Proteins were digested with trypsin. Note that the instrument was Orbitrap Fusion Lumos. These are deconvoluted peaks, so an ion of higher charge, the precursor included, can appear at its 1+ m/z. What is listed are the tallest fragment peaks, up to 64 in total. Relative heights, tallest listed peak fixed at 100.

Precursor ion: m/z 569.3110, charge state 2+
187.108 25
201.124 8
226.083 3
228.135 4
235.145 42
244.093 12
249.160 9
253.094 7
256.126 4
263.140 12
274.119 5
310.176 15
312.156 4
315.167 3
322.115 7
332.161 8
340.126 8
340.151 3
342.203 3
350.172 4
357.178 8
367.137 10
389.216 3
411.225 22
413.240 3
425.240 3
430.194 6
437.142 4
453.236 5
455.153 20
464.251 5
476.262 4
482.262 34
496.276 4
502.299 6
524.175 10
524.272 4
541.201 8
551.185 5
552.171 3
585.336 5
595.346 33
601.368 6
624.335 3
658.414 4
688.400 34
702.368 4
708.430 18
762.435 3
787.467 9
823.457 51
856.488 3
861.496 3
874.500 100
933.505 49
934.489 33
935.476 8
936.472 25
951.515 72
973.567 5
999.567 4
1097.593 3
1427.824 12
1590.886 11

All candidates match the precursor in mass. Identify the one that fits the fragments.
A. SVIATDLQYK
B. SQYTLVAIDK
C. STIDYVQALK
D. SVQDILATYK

SVQDILATYK (D). Matches among the b and y ions: 4 for A, 1 for B, 0 for C and 11 for D.

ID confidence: 99%
Marked peaks: 187.108 b2, 228.135 int. VQ, 244.093 int. QD, 310.176 y2, 315.167 b3, 342.203 int. DIL, 357.178 int. QDI, 411.225 y3, 413.240 int. DILA, 430.194 b4, 464.251 y4-H2O, 476.262 y8 2+, 482.262 y4, 595.346 y5, 708.430 y6, 823.457 y7, 933.505 y8-H2O, 934.489 y8-NH3, 951.515 y8